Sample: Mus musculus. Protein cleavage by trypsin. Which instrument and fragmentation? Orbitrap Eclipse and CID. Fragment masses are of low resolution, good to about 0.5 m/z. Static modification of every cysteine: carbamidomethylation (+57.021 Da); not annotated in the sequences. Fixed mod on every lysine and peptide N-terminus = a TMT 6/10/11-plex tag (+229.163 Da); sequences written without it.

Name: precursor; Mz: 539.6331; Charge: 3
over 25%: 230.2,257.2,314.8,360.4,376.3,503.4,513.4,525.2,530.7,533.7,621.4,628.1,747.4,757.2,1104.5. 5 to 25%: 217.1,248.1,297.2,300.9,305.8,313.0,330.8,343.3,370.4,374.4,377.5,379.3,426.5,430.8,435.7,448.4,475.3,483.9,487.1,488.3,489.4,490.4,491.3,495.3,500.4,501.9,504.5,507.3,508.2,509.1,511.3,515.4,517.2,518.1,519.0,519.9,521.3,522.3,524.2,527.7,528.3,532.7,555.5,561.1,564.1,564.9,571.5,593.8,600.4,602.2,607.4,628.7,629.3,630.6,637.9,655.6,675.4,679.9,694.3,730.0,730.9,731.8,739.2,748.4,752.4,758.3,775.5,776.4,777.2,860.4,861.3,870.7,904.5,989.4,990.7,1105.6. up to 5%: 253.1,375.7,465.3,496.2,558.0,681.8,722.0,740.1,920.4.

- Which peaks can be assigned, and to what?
  257.2 y2²⁺ | 314.8 y3²⁺ | 343.3 b1 | 374.4 b4²⁺ | 376.3 y1 | 379.3 y4²⁺ | 430.8 b5²⁺ | 435.7 y5²⁺ | 475.3 a2 | 495.3 b6²⁺ or y2-H2O | 503.4 b2 | 504.5 b2 iso1 | 509.1 y6²⁺ | 513.4 y2 | 533.7 parent-H2O³⁺ | 558.0 y7²⁺ | 600.4 b3 | 621.4 b8²⁺ | 628.1 y3 | 637.9 y8²⁺ | 747.4 b4 | 748.4 b4 iso1 | 757.2 y4 | 758.3 y4 iso1 | 860.4 b5 | 861.3 b5 iso1 | 989.4 b6 | 1104.5 b7 | 1105.6 b7 iso1

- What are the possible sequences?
  LCPFLEDHK
Estimated confidence: 99%
Other contenders: none found

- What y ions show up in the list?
  y1, y2, y3, y4, y5, y6, y7 and y8.

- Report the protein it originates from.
  Dual E2 ubiquitin-conjugating enzyme/E3 ubiquitin-protein ligase BIRC6 (Birc6, O88738), residues 1174 to 1182.

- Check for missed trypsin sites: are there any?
  None present.

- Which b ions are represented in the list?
  b1, b2, b3, b4, b5, b6, b7 and b8.